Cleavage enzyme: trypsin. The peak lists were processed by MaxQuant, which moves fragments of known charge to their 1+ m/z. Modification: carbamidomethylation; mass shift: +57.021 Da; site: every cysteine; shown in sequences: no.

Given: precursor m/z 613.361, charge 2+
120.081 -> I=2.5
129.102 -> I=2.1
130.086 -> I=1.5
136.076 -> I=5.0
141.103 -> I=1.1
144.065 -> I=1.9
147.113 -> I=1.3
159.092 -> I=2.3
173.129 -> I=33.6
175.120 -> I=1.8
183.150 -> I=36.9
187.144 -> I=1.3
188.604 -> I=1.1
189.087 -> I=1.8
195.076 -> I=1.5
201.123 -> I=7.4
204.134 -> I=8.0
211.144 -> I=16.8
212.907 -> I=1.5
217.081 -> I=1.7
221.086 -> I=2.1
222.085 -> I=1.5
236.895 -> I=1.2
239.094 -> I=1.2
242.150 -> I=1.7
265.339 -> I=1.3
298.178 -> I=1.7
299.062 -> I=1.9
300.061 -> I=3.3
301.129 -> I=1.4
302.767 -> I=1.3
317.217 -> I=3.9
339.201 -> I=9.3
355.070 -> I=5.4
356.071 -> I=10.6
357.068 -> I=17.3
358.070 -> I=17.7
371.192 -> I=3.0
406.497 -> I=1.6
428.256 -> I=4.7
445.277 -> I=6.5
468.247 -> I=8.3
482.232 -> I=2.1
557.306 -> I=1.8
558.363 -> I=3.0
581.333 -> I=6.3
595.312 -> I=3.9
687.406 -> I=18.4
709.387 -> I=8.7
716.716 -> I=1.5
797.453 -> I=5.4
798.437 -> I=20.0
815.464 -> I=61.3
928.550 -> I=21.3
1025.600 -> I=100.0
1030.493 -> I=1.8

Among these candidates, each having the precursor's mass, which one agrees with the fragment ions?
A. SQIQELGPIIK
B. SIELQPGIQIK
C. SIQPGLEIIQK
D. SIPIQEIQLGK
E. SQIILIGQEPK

Choice D, SIPIQEIQLGK. The matched b and y ions number 1 for A, 4 for B, 3 for C, 11 for D and 1 for E.

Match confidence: 0.99
Peak annotations: {"1025.600": "y9", "815.464": "y7", "183.150": "internal IP-CO", "173.129": "a2", "928.550": "y8", "798.437": "y7-NH3", "687.406": "y6", "211.144": "internal IP", "339.201": "internal PIQ", "709.387": "internal PIQEIQ", "468.247": "internal PIQE", "204.134": "y2", "201.123": "b2", "445.277": "y4", "581.333": "internal PIQEI", "797.453": "y7-H2O", "428.256": "y4-NH3", "317.217": "y3", "371.192": "internal IQE", "558.363": "y5", "129.102": "y1-H2O", "242.150": "internal IQ", "298.178": "b3", "130.086": "y1-NH3", "147.113": "y1"}